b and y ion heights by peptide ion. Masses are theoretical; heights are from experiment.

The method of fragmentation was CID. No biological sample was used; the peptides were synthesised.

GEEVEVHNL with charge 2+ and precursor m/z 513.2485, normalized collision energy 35
187.071 / 0.360 (b2)
241.640 / 0.010 (y4++)
246.145 / 0.070 (y2)
306.161 / 0.020 (y5++)
316.114 / 0.340 (b3)
383.204 / 0.570 (y3)
390.680 / 0.010 (b7++)
415.182 / 0.410 (b4)
420.217 / 0.280 (y7++)
447.701 / 0.080 (b8++)
482.272 / 0.660 (y4)
484.738 / 0.040 (y8++)
544.225 / 0.270 (b5)
611.315 / 1.000 (y5)
643.293 / 0.370 (b6)
710.383 / 0.580 (y6)
780.352 / 0.140 (b7)
839.426 / 0.430 (y7)
894.395 / 0.060 (b8)

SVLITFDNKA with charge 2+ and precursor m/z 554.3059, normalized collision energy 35
187.108 / 0.210 (b2)
218.150 / 0.020 (y2)
300.192 / 0.500 (b3)
332.193 / 0.070 (y3)
413.276 / 0.690 (b4)
447.220 / 0.160 (y4)
461.256 / 0.270 (y8++)
509.782 / 0.370 (b9++)
510.790 / 0.260 (y9++)
514.324 / 0.290 (b5)
594.288 / 0.360 (y5)
661.392 / 0.180 (b6)
695.336 / 1.000 (y6)
776.419 / 0.080 (b7)
808.420 / 0.490 (y7)
890.462 / 0.070 (b8)
921.504 / 0.720 (y8)
1018.557 / 0.050 (b9)

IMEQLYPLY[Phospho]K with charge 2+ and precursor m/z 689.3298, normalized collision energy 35
245.132 / 0.140 (b2)
374.174 / 0.250 (b3)
382.175 / 0.010 (y5++)
390.142 / 0.040 (y2)
438.717 / 0.190 (y6++)
502.233 / 0.260 (b4)
503.227 / 0.130 (y3)
567.268 / 0.610 (y8++)
600.279 / 0.020 (y4)
615.317 / 0.430 (b5)
632.788 / 0.470 (y9++)
763.343 / 1.000 (y5)
778.380 / 0.020 (b6)
875.433 / 0.050 (b7)
876.427 / 0.720 (y6)
988.517 / 0.120 (b8)
1004.485 / 0.230 (y7)
1133.528 / 0.500 (y8)
1231.547 / 0.190 (b9)
1264.568 / 0.030 (y9)

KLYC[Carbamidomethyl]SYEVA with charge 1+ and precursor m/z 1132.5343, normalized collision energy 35
405.250 / 0.010 (b3)
565.280 / 0.040 (b4)
652.312 / 0.030 (b5)
728.292 / 0.010 (y6)
815.376 / 0.120 (b6)
891.355 / 0.010 (y7)
944.418 / 0.340 (b7)
1043.487 / 1.000 (b8)

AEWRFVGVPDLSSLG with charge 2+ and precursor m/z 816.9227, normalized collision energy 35
363.187 / 0.010 (y4)
543.267 / 0.010 (b4)
635.833 / 0.030 (b11++)
679.349 / 0.040 (b12++)
688.351 / 0.990 (y7)
690.336 / 0.080 (b5)
716.883 / 0.050 (y13++)
722.865 / 0.040 (b13++)
779.407 / 0.310 (b14++)
781.404 / 0.020 (y14++)
787.420 / 0.050 (y8)
789.404 / 0.190 (b6)
844.441 / 0.120 (y9)
846.426 / 0.030 (b7)
943.509 / 0.010 (y10)
945.494 / 1.000 (b8)
1090.578 / 0.010 (y11)
1157.574 / 0.020 (b10)
1270.658 / 0.050 (b11)
1357.690 / 0.050 (b12)

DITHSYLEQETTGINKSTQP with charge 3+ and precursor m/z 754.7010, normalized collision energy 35
560.304 / 0.010 (y5)
608.778 / 0.020 (b10++)
659.302 / 0.030 (b11++)
674.347 / 0.050 (y6)
709.825 / 0.030 (b12++)
717.320 / 0.050 (b6)
738.336 / 0.060 (b13++)
787.431 / 0.020 (y7)
794.878 / 0.060 (b14++)
830.404 / 0.010 (b7)
844.452 / 0.030 (y8)
851.900 / 0.030 (b15++)
915.947 / 0.050 (b16++)
945.500 / 0.020 (y9)
959.447 / 0.080 (b8)
1009.987 / 0.100 (b18++)
1074.034 / 1.000 (y19++)

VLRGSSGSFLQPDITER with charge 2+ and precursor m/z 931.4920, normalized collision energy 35
369.261 / 0.040 (b3)
405.209 / 0.030 (y3)
426.282 / 0.020 (b4)
502.780 / 0.010 (b10++)
518.293 / 0.700 (y4)
600.346 / 0.020 (b6)
615.336 / 0.020 (b12++)
633.320 / 0.020 (y5)
657.368 / 0.020 (b7)
675.338 / 0.020 (y12++)
729.391 / 0.010 (b14++)
730.373 / 0.320 (y6)
744.400 / 0.020 (b8)
747.365 / 0.020 (y14++)
825.416 / 0.080 (y15++)
844.436 / 0.010 (b16++)
858.432 / 0.080 (y7)
881.958 / 0.030 (y16++)
891.468 / 0.080 (b9)
971.516 / 0.080 (y8)
1004.552 / 0.110 (b10)
1118.584 / 0.060 (y9)
1132.611 / 0.390 (b11)
1205.616 / 0.030 (y10)
1229.664 / 0.020 (b12)
1262.638 / 0.070 (y11)
1344.691 / 1.000 (b13)
1349.670 / 0.040 (y12)
1436.702 / 0.030 (y13)
1457.775 / 0.060 (b14)
1493.723 / 0.170 (y14)
1558.822 / 0.020 (b15)
1687.865 / 0.210 (b16)

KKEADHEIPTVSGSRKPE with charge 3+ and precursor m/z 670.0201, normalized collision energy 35
245.113 / 0.070 (y2)
257.197 / 0.020 (b2)
337.185 / 0.020 (y6++)
355.185 / 0.010 (b6++)
373.208 / 0.020 (y3)
380.701 / 0.050 (y7++)
386.240 / 0.010 (b3)
419.706 / 0.090 (b7++)
430.235 / 0.050 (y8++)
457.277 / 0.020 (b4)
476.248 / 0.310 (b8++)
480.759 / 0.030 (y9++)
524.775 / 0.060 (b9++)
529.309 / 1.000 (y4)
572.304 / 0.140 (b5)
575.299 / 0.090 (b10++)
585.828 / 0.190 (y11++)
616.341 / 0.120 (y5)
624.833 / 0.150 (b11++)
650.349 / 0.050 (y12++)
673.363 / 0.020 (y6)
696.859 / 0.030 (b13++)
709.363 / 0.050 (b6)
718.878 / 0.380 (y13++)
760.395 / 0.400 (y7)
776.392 / 0.050 (y14++)
811.910 / 0.130 (y15++)
818.426 / 0.060 (b15++)
838.405 / 0.100 (b7)
859.463 / 0.160 (y8)
876.432 / 0.390 (y16++)
882.474 / 0.260 (b16++)
931.000 / 0.030 (b17++)
940.479 / 0.320 (y17++)
951.489 / 0.520 (b8)
960.511 / 0.070 (y9)
1057.564 / 0.410 (y10)
1170.648 / 0.020 (y11)